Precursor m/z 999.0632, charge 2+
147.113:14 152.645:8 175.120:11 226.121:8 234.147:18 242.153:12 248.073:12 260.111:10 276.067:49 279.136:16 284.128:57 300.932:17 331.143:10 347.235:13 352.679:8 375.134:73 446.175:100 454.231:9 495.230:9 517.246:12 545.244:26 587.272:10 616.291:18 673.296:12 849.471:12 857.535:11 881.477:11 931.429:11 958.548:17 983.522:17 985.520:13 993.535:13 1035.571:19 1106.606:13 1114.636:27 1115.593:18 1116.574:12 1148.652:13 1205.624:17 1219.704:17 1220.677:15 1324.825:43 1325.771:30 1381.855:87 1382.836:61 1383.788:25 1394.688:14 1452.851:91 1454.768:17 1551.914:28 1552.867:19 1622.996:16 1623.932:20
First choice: DC[+57.0215]VAVAGPLGVTHFLILSK (confident, 99%)
PTMs: carbamidomethylation on C2 | Calculated monoisotopic mass: 1996.0816 Da | Intensity explained: 52% | Protein: Suppressor of SWI4 1 homolog (PPAN, Q9NQ55)
Interpreted peaks: {"b4": 446.175, "y14": 1452.851, "y13": 1381.855, "b3": 375.134, "b2": 276.067, "y12": 1324.825, "y15": 1551.914, "b5": 545.244, "b6": 616.291, "y2": 234.147, "y16": 1622.996, "y1": 147.113, "y3": 347.235, "int(AVA)": 242.153, "b7": 673.296, "a2": 248.073, "a5": 517.246, "y7": 857.535, "int(AGP)": 226.121}

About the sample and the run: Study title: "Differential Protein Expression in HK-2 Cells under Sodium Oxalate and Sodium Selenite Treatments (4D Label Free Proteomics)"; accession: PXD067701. Species: Homo sapiens. Protease: trypsin. The measurements used Q Exactive as the mass spectrometer and HCD for fragmentation.